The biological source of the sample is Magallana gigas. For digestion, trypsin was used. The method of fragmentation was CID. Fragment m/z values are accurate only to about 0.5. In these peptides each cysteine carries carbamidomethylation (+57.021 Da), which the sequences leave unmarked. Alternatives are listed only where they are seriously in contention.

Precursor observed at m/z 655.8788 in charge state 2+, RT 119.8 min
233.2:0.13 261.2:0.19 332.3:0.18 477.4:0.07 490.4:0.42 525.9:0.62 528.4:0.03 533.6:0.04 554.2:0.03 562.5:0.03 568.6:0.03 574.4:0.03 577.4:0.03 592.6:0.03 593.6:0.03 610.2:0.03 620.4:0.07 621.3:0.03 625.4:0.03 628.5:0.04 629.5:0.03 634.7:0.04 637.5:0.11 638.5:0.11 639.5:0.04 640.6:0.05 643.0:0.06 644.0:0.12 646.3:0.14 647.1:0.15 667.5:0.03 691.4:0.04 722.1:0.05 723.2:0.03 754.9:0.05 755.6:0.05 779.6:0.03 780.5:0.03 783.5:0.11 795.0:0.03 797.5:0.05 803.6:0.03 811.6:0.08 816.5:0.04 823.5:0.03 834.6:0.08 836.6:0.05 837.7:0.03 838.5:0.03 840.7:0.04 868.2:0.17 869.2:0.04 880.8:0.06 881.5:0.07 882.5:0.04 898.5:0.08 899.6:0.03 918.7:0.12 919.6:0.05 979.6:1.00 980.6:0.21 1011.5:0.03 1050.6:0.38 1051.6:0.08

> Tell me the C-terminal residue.
K, that is, lysine.

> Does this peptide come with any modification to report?
No, there is none to report.

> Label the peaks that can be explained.
* 620.4 = y(5)
* 783.5 = y(6) +Y
* 979.6 = y(8) +PV
* 490.4 = y(8)++
* 1050.6 = y(9) +A
* 525.9 = y(9)++
* 261.2 = b(2) +FL
* 332.3 = b(3) +A
* 528.4 = b(5) +PV
* 691.4 = b(6) +Y
* 838.5 = b(7) +F
* 1051.6 = b(9) +VN
* 233.2 = a(2)
* 647.1 = precursor-H2O++
* 621.3 = y(5) M+1
* 980.6 = y(8) M+1

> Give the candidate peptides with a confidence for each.
FLAPVYFVNIK - 0.99

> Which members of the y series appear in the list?
y5, y6, y8 and y9.

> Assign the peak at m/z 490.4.
The m/z 490.4 peak is y(8)++, meaning the last 8 residues (PVYFVNIK), charge 2+.

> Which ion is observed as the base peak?
Assignment for m/z 979.6: y(8), i.e. the last 8 residues (PVYFVNIK), charge 1+.

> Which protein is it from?
Cadherin domain-containing protein (A0A8W8I3D6), residues 1191 to 1201.